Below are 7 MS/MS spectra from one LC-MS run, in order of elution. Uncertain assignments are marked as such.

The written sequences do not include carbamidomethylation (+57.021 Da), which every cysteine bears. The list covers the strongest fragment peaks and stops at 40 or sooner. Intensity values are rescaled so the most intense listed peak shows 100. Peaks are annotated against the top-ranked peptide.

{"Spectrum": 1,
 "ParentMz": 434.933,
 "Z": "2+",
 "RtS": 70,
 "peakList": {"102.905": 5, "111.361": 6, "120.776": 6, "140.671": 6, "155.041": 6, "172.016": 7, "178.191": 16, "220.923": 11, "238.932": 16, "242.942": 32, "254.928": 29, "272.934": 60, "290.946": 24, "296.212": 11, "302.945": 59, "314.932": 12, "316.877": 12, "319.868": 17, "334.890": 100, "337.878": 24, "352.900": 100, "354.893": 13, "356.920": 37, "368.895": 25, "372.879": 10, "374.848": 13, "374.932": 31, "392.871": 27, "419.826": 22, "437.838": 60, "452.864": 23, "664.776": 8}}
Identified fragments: none
Putative peptide: no peptide assigned

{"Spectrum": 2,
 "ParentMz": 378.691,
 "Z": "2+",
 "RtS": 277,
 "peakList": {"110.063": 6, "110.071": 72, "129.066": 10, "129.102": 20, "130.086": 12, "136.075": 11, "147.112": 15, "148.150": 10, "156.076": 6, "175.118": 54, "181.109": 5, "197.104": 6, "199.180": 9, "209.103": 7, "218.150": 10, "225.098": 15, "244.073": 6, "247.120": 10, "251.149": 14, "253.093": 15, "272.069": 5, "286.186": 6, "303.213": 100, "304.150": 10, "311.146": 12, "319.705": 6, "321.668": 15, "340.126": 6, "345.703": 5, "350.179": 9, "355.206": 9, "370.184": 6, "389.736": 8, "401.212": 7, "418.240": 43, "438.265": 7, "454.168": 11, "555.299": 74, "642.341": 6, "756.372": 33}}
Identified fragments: y1 (175.118) | y2 (303.213) | b2 (225.098) | b3 (340.126) | b5 (454.168) | y2-NH3 (286.186) | a2 (197.104) | p (756.372) | H immonium (110.071)
Putative peptide: SHDGGKR, doubtful

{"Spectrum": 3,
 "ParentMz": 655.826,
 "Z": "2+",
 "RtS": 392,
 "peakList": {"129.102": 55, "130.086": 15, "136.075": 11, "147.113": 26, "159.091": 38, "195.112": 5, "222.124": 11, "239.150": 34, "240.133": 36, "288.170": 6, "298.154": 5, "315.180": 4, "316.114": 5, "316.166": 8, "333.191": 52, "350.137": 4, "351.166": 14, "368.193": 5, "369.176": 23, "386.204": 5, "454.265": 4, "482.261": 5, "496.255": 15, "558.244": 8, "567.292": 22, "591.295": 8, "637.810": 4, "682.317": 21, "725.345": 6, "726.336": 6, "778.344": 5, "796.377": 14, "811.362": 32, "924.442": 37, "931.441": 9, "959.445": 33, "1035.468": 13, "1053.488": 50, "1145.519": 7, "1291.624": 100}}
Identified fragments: none
Putative peptide: no peptide assigned
Some peaks fit a peptide that may have been co-isolated: QKELEDAYWK/2 at m/z 655.33, with y1 (147.113) | y2 (333.191) | b3 (386.204) | y3 (496.255) | y4 (567.292) | y5 (682.317) | y6 (811.362) | y7 (924.442) | y8 (1053.488)

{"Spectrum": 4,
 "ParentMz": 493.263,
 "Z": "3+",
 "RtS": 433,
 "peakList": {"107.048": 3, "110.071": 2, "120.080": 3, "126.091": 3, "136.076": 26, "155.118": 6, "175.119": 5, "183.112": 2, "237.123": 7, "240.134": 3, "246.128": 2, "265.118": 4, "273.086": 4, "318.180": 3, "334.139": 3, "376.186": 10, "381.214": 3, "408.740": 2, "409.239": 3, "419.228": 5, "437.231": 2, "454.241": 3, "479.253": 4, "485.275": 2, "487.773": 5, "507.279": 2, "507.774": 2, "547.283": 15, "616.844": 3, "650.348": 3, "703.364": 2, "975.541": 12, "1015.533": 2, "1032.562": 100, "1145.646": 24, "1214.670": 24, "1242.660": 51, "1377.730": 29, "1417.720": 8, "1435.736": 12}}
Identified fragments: none
Putative peptide: none found

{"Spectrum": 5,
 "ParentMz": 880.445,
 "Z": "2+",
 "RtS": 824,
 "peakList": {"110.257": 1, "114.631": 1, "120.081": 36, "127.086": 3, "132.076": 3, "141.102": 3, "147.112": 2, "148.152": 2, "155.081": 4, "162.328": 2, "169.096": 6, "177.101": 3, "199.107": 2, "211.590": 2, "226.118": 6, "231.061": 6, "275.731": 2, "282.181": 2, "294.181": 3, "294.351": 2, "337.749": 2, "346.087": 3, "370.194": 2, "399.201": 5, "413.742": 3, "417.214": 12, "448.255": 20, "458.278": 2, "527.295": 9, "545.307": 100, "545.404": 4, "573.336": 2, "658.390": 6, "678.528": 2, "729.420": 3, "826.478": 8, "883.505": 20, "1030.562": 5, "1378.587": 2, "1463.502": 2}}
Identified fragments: none
Putative peptide: unassigned

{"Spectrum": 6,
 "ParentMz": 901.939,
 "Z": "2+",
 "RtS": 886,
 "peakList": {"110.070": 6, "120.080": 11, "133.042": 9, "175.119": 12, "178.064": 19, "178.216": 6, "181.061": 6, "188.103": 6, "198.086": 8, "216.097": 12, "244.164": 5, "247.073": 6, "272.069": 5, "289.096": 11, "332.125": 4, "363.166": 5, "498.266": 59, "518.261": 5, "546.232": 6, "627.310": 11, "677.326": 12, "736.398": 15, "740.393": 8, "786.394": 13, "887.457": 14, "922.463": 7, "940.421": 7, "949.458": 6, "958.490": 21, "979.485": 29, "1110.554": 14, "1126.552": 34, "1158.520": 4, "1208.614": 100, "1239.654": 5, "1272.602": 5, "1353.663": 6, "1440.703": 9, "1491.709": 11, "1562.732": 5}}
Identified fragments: none
Putative peptide: no confident match

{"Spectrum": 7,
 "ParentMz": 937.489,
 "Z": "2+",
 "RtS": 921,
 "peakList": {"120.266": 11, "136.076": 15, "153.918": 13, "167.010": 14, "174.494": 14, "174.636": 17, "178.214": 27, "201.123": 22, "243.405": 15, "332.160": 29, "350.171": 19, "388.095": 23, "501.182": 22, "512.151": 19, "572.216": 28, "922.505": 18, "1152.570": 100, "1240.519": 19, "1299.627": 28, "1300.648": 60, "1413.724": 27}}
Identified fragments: none
Putative peptide: none found

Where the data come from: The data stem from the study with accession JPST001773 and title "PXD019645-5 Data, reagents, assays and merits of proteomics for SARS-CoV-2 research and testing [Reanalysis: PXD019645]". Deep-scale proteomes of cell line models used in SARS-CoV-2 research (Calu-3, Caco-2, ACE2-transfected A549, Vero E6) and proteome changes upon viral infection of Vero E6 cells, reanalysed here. The digestion used trypsin. Measurements were performed with Orbitrap Fusion Lumos as the instrument.